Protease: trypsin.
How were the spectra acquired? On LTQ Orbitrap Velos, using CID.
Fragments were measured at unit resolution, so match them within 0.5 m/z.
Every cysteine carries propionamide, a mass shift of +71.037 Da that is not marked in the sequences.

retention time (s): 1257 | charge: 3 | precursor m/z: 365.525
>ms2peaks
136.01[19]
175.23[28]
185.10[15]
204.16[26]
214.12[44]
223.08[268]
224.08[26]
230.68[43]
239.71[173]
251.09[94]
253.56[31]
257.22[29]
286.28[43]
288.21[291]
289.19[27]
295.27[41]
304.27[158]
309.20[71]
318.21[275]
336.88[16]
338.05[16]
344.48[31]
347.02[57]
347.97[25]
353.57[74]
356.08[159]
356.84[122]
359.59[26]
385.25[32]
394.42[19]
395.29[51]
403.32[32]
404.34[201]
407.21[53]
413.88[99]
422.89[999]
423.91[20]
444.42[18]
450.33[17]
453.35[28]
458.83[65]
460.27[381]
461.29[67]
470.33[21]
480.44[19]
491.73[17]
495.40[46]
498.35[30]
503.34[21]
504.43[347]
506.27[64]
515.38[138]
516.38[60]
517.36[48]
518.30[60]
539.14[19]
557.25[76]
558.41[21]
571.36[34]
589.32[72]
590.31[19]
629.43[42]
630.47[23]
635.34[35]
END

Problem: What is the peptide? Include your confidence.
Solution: SYRVEGDLR
ID confidence: very strong
Other candidates: nothing close

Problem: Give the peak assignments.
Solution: 223.08 a2, 230.68 y4^2+, 251.09 b2, 288.21 y2, 295.27 y5^2+, 318.21 b5^2+, 385.25 y3-H2O, 403.32 y3, 404.34 b7^2+, 407.21 b3, 413.88 y7-H2O^2+, 422.89 y7^2+, 460.27 y4, 461.29 y4 M+1, 504.43 y8^2+, 506.27 b4, 589.32 y5, 590.31 y5 M+1, 635.34 b5

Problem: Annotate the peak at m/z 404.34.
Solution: The peak at m/z 404.34 is assigned to b7^2+, which represents the first 7 residues (SYRVEGD), charge 2+.

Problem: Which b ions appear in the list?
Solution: b2, b3, b4, b5 and b7.

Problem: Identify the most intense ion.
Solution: The ion observed at m/z 422.89 is y7^2+. It represents the last 7 residues (RVEGDLR), charge 2+.